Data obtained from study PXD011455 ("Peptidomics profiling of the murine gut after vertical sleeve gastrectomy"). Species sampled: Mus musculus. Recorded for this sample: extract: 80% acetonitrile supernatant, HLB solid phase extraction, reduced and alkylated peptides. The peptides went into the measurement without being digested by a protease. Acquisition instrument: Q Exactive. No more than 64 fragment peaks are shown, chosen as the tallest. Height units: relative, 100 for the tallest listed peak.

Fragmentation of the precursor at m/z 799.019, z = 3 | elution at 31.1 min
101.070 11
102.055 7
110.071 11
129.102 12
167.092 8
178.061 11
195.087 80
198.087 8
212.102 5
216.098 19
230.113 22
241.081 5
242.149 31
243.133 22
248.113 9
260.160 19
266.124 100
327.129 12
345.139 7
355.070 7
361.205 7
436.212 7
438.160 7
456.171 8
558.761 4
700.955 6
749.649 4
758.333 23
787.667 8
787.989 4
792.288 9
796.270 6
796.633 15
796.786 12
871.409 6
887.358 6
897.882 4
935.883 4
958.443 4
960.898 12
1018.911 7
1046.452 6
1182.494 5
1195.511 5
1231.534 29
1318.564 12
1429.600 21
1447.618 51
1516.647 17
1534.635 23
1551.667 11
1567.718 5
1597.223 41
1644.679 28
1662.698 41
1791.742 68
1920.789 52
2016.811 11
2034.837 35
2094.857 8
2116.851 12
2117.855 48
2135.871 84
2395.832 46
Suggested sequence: GHAPGSGGHLSSADSESQEENTQL (0.99)
Mods: none
Source protein: 1-phosphatidylinositol 4,5-bisphosphate phosphodiesterase beta-3 (Plcb3, P51432)
Precursor neutral mass: 2394.035 Da
Residues whose order the peaks leave open: G1-H2, P4-H9, S12-A13, Q23-L24
Peak assignments:
Imm-Q: 101.070
Imm-E: 102.055
Imm-H: 110.071
a2: 167.092
b2: 195.087
int. SQ-H2O: 198.087
int. TQ-H2O: 212.102
int. SQ: 216.098
int. TQ: 230.113
y2-H2O: 242.149
y2-NH3: 243.133
b3-H2O: 248.113
y2: 260.160
b3: 266.124
int. ESQ-H2O: 327.129
int. ESQ: 345.139
y3: 361.205
b10^2+: 436.212
b13^2+: 558.761
b9: 758.333
b10: 871.409
b19-H2O^2+: 887.358
b11: 958.443
b20^2+: 960.898
b14: 1231.534
b15: 1318.564
b16-H2O: 1429.600
b16: 1447.618
b17-H2O: 1516.647
b17: 1534.635
b18-H2O: 1644.679
b18: 1662.698
b19: 1791.742
b20: 1920.789
b21-H2O: 2016.811
b21: 2034.837
b22-H2O: 2117.855
b22: 2135.871